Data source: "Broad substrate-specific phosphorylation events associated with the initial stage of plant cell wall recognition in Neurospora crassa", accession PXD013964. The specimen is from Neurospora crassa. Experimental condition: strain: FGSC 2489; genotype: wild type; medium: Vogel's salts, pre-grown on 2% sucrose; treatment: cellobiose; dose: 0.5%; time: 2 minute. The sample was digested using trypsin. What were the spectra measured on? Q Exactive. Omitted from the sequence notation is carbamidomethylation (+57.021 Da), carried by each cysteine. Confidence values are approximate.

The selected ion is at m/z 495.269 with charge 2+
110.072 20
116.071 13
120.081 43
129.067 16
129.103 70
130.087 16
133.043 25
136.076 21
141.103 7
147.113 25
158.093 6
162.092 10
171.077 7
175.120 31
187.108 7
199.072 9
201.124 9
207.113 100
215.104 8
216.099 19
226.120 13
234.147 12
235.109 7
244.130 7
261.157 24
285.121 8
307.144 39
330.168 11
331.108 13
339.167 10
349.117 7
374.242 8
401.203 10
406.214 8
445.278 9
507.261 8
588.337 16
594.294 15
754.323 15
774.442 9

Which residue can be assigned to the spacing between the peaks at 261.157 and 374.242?
For a gap of 113.085, the match is leucine or isoleucine (L/I), with residue mass 113.084.

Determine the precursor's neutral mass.
Result 988.523 Da; calc: (m/z − 1.00728) × 2.

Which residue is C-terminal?
That is lysine (K).

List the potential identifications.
{"TNSVE[Methyl]AINK": "strong, 90%"}

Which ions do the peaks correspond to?
147.113 [y1], 261.157 [y2], 374.242 [y3], 445.278 [y4], 588.337 [y5], 774.442 [y7], 216.099 [b2], 129.103 [y1-H2O], 130.087 [y1-NH3], 244.130 [y2-NH3], 199.072 [b2-NH3], 285.121 [b3-H2O], 330.168 [SVE[Methyl] internal], 401.203 [SVE[Methyl]A internal]